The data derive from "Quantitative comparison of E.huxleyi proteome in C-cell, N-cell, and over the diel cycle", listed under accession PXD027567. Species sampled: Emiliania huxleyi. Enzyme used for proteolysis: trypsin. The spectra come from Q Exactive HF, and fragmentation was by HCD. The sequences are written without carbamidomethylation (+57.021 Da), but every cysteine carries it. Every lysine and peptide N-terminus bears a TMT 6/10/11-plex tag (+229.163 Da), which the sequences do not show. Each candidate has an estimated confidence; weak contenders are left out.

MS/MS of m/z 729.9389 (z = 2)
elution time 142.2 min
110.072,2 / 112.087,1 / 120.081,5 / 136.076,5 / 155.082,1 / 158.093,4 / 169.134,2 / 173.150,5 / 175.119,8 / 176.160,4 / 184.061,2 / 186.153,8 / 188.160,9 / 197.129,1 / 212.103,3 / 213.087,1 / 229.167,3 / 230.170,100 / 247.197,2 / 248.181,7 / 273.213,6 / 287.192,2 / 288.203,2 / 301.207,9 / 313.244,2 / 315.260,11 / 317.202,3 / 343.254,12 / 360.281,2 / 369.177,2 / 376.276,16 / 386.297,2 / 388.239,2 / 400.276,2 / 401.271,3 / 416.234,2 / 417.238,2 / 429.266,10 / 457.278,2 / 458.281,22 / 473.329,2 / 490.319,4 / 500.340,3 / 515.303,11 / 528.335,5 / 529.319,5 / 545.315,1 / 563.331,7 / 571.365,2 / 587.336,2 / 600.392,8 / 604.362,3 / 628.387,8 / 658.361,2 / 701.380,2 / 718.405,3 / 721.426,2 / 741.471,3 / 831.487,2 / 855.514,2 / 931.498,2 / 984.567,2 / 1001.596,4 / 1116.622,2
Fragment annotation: 230.170 (intact tag), 315.260 (a1), 343.254 (b1), 376.276 (y1), 458.281 (b2), 490.319 (y2), 515.303 (b3), 587.336 (y3-NH3), 600.392 (a4), 604.362 (y3), 628.387 (b4), 701.380 (y4-NH3), 718.405 (y4), 721.426 (precursor-NH3++), 741.471 (b5), 831.487 (y5), 855.514 (b6), 984.567 (y7-NH3), 1001.596 (y7), 1116.622 (y8)
Matches:
- LDGLLNNNK [firm]
Mods: only the fixed ones; Precursor mass error: +1.7 ppm; Share of listed intensity explained: 59%; Backbone bonds with an ion: 8 of 8; From protein: Uncharacterized protein (EHUX00137_LOCUS34297, R1DBQ2); Species: Emiliania huxleyi; Residues whose order the peaks leave open: none